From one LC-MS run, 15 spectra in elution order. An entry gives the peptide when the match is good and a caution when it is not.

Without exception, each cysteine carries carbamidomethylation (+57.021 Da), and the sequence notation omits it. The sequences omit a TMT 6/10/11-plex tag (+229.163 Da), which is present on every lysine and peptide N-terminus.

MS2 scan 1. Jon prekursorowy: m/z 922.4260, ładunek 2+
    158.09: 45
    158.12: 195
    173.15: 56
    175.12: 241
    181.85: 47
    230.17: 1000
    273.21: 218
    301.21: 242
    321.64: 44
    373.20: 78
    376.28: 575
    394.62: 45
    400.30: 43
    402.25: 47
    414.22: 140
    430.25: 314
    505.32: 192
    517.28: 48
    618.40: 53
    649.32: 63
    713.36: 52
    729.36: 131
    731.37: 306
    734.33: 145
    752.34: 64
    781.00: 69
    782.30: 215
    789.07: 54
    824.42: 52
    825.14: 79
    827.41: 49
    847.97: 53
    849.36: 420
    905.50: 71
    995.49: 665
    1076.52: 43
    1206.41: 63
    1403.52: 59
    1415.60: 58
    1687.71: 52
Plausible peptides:
#1 AESCGN[Deamidated]GNSTGYQIR, probability 90%
Precursor mass error: +0.3 ppm
Protein: ATP-dependent DNA/RNA helicase DHX36 (Dhx36, Q8VHK9)
Species: Mus musculus
Stretches of unproven order: C4-G5, G7-N8, S9-I14
What each peak is: 158.09 -> y1-NH3, 175.12 -> y1, 230.17 -> whole tag, 273.21 -> a1, 301.21 -> b1, 402.25 -> a2, 430.25 -> b2, 517.28 -> b3, 734.33 -> b5, 824.42 -> y7, 849.36 -> b6, 995.49 -> y9

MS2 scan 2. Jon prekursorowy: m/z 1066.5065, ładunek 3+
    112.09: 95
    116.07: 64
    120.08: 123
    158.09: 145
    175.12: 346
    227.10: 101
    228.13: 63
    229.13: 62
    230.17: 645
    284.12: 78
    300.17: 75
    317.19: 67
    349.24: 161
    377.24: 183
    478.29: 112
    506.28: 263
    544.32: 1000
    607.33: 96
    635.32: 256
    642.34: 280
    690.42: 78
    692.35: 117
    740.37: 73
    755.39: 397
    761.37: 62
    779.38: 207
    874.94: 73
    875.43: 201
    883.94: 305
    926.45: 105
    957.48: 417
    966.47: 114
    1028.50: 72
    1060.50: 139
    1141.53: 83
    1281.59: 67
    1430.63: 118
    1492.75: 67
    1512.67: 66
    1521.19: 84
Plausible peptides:
#1 FEEGSFTNSSDQEPEGLRPSGGDVQAAR with an M+1 precursor, probability 99%
Protein: Xin actin-binding repeat-containing protein 1 (Xirp1, O70373)
Species: Mus musculus
Stretches of unproven order: T7-N8, S9-D11, Q12-E13, P14-E15, G16-R18, P19-D23, V24-Q25
What each peak is: 112.09 -> imm. R-NH3, 120.08 -> imm. F, 158.09 -> y1-NH3, 175.12 -> y1, 227.10 -> int(EP), 228.13 -> int(VQ), 229.13 -> y2-NH3, 230.17 -> whole tag, 284.12 -> int(PEG), 300.17 -> y3-NH3, 317.19 -> y3, 349.24 -> a1, 377.24 -> b1, 478.29 -> a2, 506.28 -> b2, 544.32 -> y5, 607.33 -> a3, 635.32 -> b3, 642.34 -> y13++, 692.35 -> b4, 755.39 -> y15++, 761.37 -> b5-H2O, 779.38 -> b5, 874.94 -> y17-H2O++, 875.43 -> y17-NH3++, 883.94 -> y17++, 926.45 -> b6, 957.48 -> y10, 1028.50 -> y20++, 1060.50 -> precursor-NH3+++, 1141.53 -> b8, 1281.59 -> y25++, 1430.63 -> b11, 1492.75 -> y15-NH3

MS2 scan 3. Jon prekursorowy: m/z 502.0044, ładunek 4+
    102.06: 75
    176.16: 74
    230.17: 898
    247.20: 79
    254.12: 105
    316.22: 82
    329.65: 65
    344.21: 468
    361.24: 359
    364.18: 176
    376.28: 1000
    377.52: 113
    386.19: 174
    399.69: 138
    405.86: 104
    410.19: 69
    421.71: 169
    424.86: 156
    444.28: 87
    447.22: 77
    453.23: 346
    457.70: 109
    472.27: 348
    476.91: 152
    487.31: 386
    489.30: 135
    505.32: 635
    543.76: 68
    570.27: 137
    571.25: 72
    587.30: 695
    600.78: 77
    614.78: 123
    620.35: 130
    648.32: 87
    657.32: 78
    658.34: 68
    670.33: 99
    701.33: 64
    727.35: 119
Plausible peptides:
#1 NQDATVYVGGLDEK with a calcium ion in place of two protons (+37.947 Da) (unlocalised), probability 90%
Protein: Splicing factor 3B subunit 4 (Sf3b4, Q8QZY9)
Species: Mus musculus
What each peak is: 102.06 -> imm. E, 230.17 -> whole tag, 316.22 -> a1, 329.65 -> y3++, 344.21 -> b1, 376.28 -> y1, 386.19 -> y4++, 444.28 -> a2, 472.27 -> b2, 487.31 -> y2-H2O, 505.32 -> y2, 570.27 -> b3-NH3, 587.30 -> b3, 658.34 -> b4

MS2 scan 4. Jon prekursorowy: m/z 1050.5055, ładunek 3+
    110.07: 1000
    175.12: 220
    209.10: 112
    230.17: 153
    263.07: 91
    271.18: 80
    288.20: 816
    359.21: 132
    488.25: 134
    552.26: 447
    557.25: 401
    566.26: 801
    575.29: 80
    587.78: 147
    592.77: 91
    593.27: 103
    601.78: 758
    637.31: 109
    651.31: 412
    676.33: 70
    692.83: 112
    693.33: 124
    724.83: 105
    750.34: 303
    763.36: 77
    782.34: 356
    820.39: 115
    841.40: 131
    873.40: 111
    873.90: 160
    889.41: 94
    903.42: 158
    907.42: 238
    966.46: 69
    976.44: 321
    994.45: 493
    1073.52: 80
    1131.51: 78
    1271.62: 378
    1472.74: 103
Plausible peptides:
#1 EESTSGSSHAVM[Oxidation]DISLPTGIGANEEDLR with an M+2 precursor, probability 99%
Protein: Complement C5 (C5, P06684)
Species: Mus musculus
Stretches of unproven order: I14-L16, P17-T18, G19-I20, G21-D26
What each peak is: 110.07 -> imm. H, 175.12 -> y1, 209.10 -> int(HA), 230.17 -> whole tag, 263.07 -> int(M[Oxidation]D), 271.18 -> y2-NH3, 288.20 -> y2, 359.21 -> b1, 488.25 -> b2, 557.25 -> b9-H2O++, 566.26 -> b9++, 575.29 -> b3, 592.77 -> b10-H2O++, 593.27 -> b10-H2O++ isotope, 601.78 -> b10++, 651.31 -> b11++, 676.33 -> b4, 724.83 -> b12++, 763.36 -> b5, 782.34 -> b13++, 820.39 -> b6, 873.40 -> b15-H2O++, 873.90 -> b15-H2O++ isotope, 889.41 -> b7-H2O, 903.42 -> y8, 907.42 -> b7, 966.46 -> a8, 976.44 -> b8-H2O, 994.45 -> b8, 1073.52 -> y10, 1131.51 -> b9, 1271.62 -> y12

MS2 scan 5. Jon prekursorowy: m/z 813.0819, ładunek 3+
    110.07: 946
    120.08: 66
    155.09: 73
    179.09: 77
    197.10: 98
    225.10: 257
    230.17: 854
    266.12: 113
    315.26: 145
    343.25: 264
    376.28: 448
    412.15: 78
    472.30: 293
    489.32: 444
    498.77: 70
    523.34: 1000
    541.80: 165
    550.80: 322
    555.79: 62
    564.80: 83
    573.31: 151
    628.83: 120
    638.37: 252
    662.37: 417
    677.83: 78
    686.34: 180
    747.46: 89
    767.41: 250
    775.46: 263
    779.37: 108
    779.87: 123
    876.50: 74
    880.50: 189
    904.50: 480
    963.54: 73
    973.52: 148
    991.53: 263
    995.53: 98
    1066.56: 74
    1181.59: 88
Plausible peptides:
#1 IEW[Trp->Kynurenin]LESHQDADIEDFK, probability 90%
Precursor mass error: +1.0 ppm
Protein: Endoplasmic reticulum chaperone BiP (Hspa5, P20029)
Species: Mus musculus
Stretches of unproven order: none
What each peak is: 110.07 -> imm. H, 120.08 -> imm. F, 197.10 -> int(SH-CO), 225.10 -> int(SH), 230.17 -> whole tag, 266.12 -> int(HQ), 315.26 -> a1, 343.25 -> b1, 376.28 -> y1, 472.30 -> b2, 523.34 -> y2, 555.79 -> b7-H2O++, 564.80 -> b7++, 628.83 -> b8++, 638.37 -> y3, 662.37 -> b3, 677.83 -> b9-NH3++, 686.34 -> b9++, 747.46 -> a4, 767.41 -> y4, 775.46 -> b4, 779.37 -> b11++, 779.87 -> b11++ isotope, 876.50 -> a5, 880.50 -> y5, 904.50 -> b5, 963.54 -> a6, 973.52 -> b6-H2O, 991.53 -> b6, 995.53 -> y6, 1066.56 -> y7, 1181.59 -> y8

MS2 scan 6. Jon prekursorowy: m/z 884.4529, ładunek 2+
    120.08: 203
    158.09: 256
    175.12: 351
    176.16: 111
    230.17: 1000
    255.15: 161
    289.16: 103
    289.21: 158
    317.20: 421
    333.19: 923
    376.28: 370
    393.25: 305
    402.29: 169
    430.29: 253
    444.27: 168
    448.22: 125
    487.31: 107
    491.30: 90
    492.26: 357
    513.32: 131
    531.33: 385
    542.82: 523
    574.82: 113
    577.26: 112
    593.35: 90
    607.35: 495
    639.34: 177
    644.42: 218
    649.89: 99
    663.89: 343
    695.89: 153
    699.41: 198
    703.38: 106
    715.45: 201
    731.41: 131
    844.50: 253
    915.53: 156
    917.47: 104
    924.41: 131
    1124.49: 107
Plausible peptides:
#1 SLTIAEAFEEDTGR, probability 99%
Precursor mass error: +1.3 ppm
Protein: Myopalladin (Mypn, Q5DTJ9)
Species: Mus musculus
Stretches of unproven order: F8-E9, T12-G13
What each peak is: 120.08 -> imm. F, 158.09 -> y1-NH3, 175.12 -> y1, 230.17 -> whole tag, 289.21 -> a1, 317.20 -> b1, 333.19 -> y3, 402.29 -> a2, 430.29 -> b2, 448.22 -> y4, 513.32 -> b3-H2O, 531.33 -> b3, 577.26 -> y5, 644.42 -> b4, 715.45 -> b5, 844.50 -> b6, 915.53 -> b7, 924.41 -> y8, 1124.49 -> y10

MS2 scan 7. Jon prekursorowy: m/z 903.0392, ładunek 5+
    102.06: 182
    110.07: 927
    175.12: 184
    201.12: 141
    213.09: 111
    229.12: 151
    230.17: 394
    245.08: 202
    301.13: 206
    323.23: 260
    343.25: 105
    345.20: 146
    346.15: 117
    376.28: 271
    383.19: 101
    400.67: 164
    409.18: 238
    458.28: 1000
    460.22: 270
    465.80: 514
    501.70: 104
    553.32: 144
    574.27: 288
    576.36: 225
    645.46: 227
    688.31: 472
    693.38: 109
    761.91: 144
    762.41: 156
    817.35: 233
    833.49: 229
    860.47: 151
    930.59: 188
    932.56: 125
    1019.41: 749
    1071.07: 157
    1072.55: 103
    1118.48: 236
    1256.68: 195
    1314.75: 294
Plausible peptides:
#1 DDNNESDVVESLDEIYHTGTFAQIHEM[Oxidation]QDLGDKLR with an M+3 precursor, probability 80%
What each peak is: 102.06 -> imm. E, 110.07 -> imm. H, 175.12 -> y1, 201.12 -> int(SL), 229.12 -> int(VE), 230.17 -> whole tag, 245.08 -> int(DE), 301.13 -> int(YH), 323.23 -> y3++, 345.20 -> b1, 460.22 -> b2, 465.80 -> y6++, 574.27 -> b3, 645.46 -> y3, 688.31 -> b4, 817.35 -> b5, 930.59 -> y6, 1019.41 -> b7, 1118.48 -> b8

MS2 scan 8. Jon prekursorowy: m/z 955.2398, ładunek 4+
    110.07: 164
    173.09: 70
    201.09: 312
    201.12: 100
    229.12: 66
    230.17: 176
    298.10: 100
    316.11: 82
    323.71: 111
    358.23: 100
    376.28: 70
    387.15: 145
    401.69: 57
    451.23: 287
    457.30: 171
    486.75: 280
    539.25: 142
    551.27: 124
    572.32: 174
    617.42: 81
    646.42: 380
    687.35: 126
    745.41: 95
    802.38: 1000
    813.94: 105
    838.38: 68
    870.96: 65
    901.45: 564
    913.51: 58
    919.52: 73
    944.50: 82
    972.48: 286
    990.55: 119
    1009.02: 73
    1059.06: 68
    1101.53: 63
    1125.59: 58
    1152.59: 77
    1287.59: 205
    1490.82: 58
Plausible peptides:
#1 GAVDDDVAEADIISTVEFNHSGELLATGDKGGR with an M+1 precursor, probability 99%
Protein: Serine/threonine-protein phosphatase 2A 55 kDa regulatory subunit B alpha isoform (Ppp2r2a, Q6P1F6)
Species: Mus musculus
Stretches of unproven order: G1-A2, A10-D11, S14-V16, S21-L25, T27-D29, K30-R33
What each peak is: 110.07 -> imm. H, 173.09 -> int(AT), 201.09 -> int(AE), 201.12 -> int(IS), 229.12 -> int(DI), 230.17 -> whole tag, 298.10 -> int(EAD-H2O), 316.11 -> int(EAD), 323.71 -> y4++, 358.23 -> b2, 387.15 -> int(AEAD), 457.30 -> b3, 572.32 -> b4, 646.42 -> y4, 687.35 -> b5, 745.41 -> y13++, 802.38 -> b6, 813.94 -> y14++, 870.96 -> y15++, 901.45 -> b7, 919.52 -> y7, 944.50 -> y16++, 972.48 -> b8, 990.55 -> y8, 1009.02 -> y17++, 1101.53 -> b9, 1152.59 -> y20++, 1287.59 -> b11

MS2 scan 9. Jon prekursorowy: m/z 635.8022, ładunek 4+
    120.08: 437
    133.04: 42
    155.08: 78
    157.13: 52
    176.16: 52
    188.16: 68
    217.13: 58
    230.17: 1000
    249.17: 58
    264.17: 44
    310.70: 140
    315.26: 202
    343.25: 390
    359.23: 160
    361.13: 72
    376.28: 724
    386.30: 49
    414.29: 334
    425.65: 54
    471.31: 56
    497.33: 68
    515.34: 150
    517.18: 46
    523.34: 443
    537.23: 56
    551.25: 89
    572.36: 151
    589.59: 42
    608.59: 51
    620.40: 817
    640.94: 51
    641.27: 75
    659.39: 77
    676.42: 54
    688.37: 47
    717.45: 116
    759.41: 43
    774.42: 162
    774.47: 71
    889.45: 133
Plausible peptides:
#1 LATGSDDNCAAFFEGPPFK with a calcium ion in place of two protons (+37.947 Da); the site is not settled, probability 90%
Protein: WD repeat-containing protein 1 (Wdr1, O88342)
Species: Mus musculus
What each peak is: 120.08 -> imm. F, 133.04 -> imm. C(cam), 155.08 -> int(GP), 230.17 -> whole tag, 310.70 -> y3++, 315.26 -> a1, 343.25 -> b1, 359.23 -> y4++, 376.28 -> y1, 386.30 -> a2, 414.29 -> b2, 497.33 -> b3-H2O, 515.34 -> b3, 523.34 -> y2, 572.36 -> b4, 620.40 -> y3, 659.39 -> b5, 717.45 -> y4, 774.42 -> b6, 774.47 -> y5, 889.45 -> b7

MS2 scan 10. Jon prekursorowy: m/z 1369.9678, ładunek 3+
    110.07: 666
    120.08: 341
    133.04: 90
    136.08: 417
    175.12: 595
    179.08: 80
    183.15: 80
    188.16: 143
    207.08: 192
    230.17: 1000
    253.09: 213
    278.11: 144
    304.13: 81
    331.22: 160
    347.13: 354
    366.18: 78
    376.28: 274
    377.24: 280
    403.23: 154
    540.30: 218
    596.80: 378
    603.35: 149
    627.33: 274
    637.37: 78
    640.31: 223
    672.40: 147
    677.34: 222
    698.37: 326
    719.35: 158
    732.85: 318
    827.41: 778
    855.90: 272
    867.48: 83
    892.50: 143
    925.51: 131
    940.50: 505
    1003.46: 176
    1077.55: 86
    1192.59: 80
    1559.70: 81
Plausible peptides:
#1 FYSAELHDSGQYTFEISNEVGSSSCETTFTVLDR with an M+2 precursor, probability 85%
Protein: Titin (Ttn, A2ASS6)
Species: Mus musculus
Stretches of unproven order: G10-Q11, Y12-V20, G21-F29, T30-V31, L32-D33
What each peak is: 110.07 -> imm. H, 120.08 -> imm. F, 133.04 -> imm. C(cam), 136.08 -> imm. Y, 175.12 -> y1, 230.17 -> whole tag, 253.09 -> int(HD), 366.18 -> int(LHD), 377.24 -> b1, 403.23 -> y3, 540.30 -> b2, 596.80 -> b8++, 603.35 -> y5, 627.33 -> b3, 640.31 -> b9++, 698.37 -> b4, 732.85 -> b11++, 827.41 -> b5, 855.90 -> b13-H2O++, 940.50 -> b6, 1077.55 -> b7, 1192.59 -> b8, 1559.70 -> y14

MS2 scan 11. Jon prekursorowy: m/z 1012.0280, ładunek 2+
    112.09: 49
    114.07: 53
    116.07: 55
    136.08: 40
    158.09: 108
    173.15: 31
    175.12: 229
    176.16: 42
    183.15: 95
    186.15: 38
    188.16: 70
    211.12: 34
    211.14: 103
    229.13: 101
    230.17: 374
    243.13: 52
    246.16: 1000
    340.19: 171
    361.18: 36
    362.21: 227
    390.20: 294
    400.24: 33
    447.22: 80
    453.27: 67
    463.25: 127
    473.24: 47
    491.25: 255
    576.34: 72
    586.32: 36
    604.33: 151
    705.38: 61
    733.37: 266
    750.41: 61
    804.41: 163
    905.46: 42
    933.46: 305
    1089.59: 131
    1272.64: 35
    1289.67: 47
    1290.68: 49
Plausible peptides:
#1 CTIEAEPLEIIYDAR with an M+1 precursor, probability 99%
Protein: Intermembrane lipid transfer protein VPS13A (Vps13a, Q5H8C4)
Species: Mus musculus
Stretches of unproven order: P7-E9, I10-Y12
What each peak is: 112.09 -> imm. R-NH3, 136.08 -> imm. Y, 158.09 -> y1-NH3, 175.12 -> y1, 183.15 -> int(PL-CO), 211.14 -> int(PL), 229.13 -> y2-NH3, 230.17 -> whole tag, 243.13 -> int(IE), 246.16 -> y2, 340.19 -> int(EPL), 361.18 -> y3, 362.21 -> a1, 390.20 -> b1, 453.27 -> int(PLEI), 463.25 -> a2, 473.24 -> b2-H2O, 491.25 -> b2, 576.34 -> a3, 586.32 -> b3-H2O, 604.33 -> b3, 705.38 -> a4, 733.37 -> b4, 750.41 -> y6, 804.41 -> b5, 905.46 -> a6, 933.46 -> b6, 1089.59 -> y9, 1272.64 -> b9, 1289.67 -> y11, 1290.68 -> y11 isotope

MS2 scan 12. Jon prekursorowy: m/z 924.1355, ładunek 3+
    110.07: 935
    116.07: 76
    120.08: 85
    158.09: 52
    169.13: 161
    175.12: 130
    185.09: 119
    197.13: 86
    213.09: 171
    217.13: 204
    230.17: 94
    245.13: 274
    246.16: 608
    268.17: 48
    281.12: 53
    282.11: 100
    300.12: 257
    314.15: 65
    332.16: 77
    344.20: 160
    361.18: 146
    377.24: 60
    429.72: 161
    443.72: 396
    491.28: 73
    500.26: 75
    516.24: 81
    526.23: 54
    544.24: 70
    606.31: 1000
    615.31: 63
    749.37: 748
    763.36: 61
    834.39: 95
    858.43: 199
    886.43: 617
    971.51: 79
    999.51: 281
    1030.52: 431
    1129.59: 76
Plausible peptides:
#1 FNDE[Methyl]HIPDSPFVVPVASLSDDAR, probability 90%
Precursor mass error: +1.2 ppm
Protein: Filamin-C (Flnc, Q8VHX6)
Species: Mus musculus
Stretches of unproven order: P7-V12, P14-V15, S17-D20
What each peak is: 110.07 -> imm. H, 120.08 -> imm. F, 158.09 -> y1-NH3, 169.13 -> int(VP-CO), 175.12 -> y1, 185.09 -> int(SP), 197.13 -> int(VP), 213.09 -> int(PD), 217.13 -> int(PF-CO), 230.17 -> whole tag, 245.13 -> int(PF), 246.16 -> y2, 268.17 -> int(PVA), 281.12 -> int(E[Methyl]H), 282.11 -> int(PDS-H2O), 300.12 -> int(PDS), 314.15 -> int(SPF-H2O), 332.16 -> int(SPF), 344.20 -> int(PFV), 361.18 -> y3, 377.24 -> b1, 443.72 -> b5++, 491.28 -> b2, 500.26 -> b6++, 544.24 -> int(PDSPF), 606.31 -> b3, 749.37 -> b4, 763.36 -> y7, 834.39 -> y8, 858.43 -> a5, 886.43 -> b5, 971.51 -> a6, 999.51 -> b6, 1030.52 -> y10, 1129.59 -> y11

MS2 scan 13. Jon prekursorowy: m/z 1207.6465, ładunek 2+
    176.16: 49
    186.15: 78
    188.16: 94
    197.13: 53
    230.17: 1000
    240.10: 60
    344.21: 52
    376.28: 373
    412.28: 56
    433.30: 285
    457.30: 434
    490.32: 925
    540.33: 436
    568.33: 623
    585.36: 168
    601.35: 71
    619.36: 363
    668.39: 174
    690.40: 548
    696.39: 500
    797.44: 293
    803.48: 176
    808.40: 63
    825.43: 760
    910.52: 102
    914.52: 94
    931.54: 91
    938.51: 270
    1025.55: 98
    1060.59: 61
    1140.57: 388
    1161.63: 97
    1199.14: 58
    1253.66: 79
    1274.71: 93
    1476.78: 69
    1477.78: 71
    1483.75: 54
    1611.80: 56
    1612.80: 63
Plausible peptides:
#1 NLQQ[Ammonia-loss]EISDLTEQIAEGGK, probability 55%
#2 NLQ[Ammonia-loss]QEISDLTEQIAEGGK, probability 20%
What each peak is (top candidate): 230.17 -> whole tag, 240.10 -> int(QQ[Ammonia-loss]), 344.21 -> b1, 376.28 -> y1, 433.30 -> y2, 457.30 -> b2, 490.32 -> y3, 568.33 -> b3-NH3, 585.36 -> b3, 601.35 -> y4-H2O, 619.36 -> y4, 668.39 -> a4, 690.40 -> y5, 696.39 -> b4, 797.44 -> a5, 803.48 -> y6, 808.40 -> b5-NH3, 825.43 -> b5, 910.52 -> a6, 914.52 -> y7-NH3, 931.54 -> y7, 938.51 -> b6, 1025.55 -> b7, 1060.59 -> y8, 1140.57 -> b8, 1161.63 -> y9, 1253.66 -> b9, 1274.71 -> y10, 1476.78 -> y12, 1477.78 -> y12 isotope, 1483.75 -> b11, 1611.80 -> b12, 1612.80 -> b12 isotope

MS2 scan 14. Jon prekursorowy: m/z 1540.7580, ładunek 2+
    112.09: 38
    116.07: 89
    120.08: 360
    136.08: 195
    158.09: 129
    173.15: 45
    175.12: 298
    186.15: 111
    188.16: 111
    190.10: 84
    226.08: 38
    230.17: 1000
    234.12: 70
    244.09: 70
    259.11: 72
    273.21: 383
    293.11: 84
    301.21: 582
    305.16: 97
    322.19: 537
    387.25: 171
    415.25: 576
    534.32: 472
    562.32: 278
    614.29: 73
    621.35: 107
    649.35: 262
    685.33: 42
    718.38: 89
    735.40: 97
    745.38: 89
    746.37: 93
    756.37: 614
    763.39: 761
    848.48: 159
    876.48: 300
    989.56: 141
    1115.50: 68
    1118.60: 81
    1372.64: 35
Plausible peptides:
#1 ANFSNILENEFTVSGLTE[Methyl]DAAYEFR, probability 65%
#2 ANFSNILENEFTVSGLTED[Methyl]AAYEFR, probability 20%
What each peak is (top candidate): 112.09 -> imm. R-NH3, 120.08 -> imm. F, 136.08 -> imm. Y, 158.09 -> y1-NH3, 175.12 -> y1, 226.08 -> int(EN-H2O), 230.17 -> whole tag, 244.09 -> int(EN), 273.21 -> a1, 293.11 -> int(YE), 301.21 -> b1, 305.16 -> y2-NH3, 322.19 -> y2, 387.25 -> a2, 415.25 -> b2, 534.32 -> a3, 562.32 -> b3, 614.29 -> y4, 621.35 -> a4, 649.35 -> b4, 685.33 -> y5, 735.40 -> a5, 745.38 -> b5-H2O, 746.37 -> b5-NH3, 756.37 -> y6, 763.39 -> b5, 848.48 -> a6, 876.48 -> b6, 989.56 -> b7, 1115.50 -> y9, 1118.60 -> b8, 1372.64 -> y12

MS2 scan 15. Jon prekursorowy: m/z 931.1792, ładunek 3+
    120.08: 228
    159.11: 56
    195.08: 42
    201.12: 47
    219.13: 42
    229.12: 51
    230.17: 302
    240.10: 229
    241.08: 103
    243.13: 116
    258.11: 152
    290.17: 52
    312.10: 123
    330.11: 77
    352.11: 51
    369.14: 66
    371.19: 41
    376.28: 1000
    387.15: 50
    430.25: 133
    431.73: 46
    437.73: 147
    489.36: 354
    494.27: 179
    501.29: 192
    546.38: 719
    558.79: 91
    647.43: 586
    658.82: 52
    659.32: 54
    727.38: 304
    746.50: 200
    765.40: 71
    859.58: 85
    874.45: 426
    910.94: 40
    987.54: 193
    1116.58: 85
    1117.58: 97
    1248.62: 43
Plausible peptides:
#1 AEAPEFIEMSVEQEILVTGIK, probability 99%
Precursor mass error: +1.0 ppm
Protein: ATP synthase F(1) complex catalytic subunit beta, mitochondrial (Atp5f1b, P56480)
Species: Mus musculus
Stretches of unproven order: A1-E2, P4-E5, M9-I15
What each peak is: 120.08 -> imm. F, 201.12 -> int(VT), 229.12 -> int(VE), 230.17 -> whole tag, 240.10 -> int(EQ-H2O), 243.13 -> int(IE), 258.11 -> int(EQ), 369.14 -> int(EQE-H2O), 371.19 -> int(QEI), 376.28 -> y1, 387.15 -> int(EQE), 430.25 -> b2, 489.36 -> y2, 501.29 -> b3, 546.38 -> y3, 647.43 -> y4, 727.38 -> b5, 746.50 -> y5, 859.58 -> y6, 874.45 -> b6, 987.54 -> b7, 1116.58 -> b8, 1117.58 -> b8 isotope

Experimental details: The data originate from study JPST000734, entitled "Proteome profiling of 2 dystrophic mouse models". In terms of species, the sample is from Mus musculus. Recorded for this sample: strain: C57BL/6 background; material: tibialis anterior muscle; health: mixed: healthy and Duchenne muscular dystrophy models; time: 80 weeks of age; multiplexed genotypes: wild type, mdx, mdx52 (3 mice each); fraction: IEF fraction 19. Peptides were produced with trypsin as the protease. The measurements used Q Exactive as the mass spectrometer and HCD for fragmentation.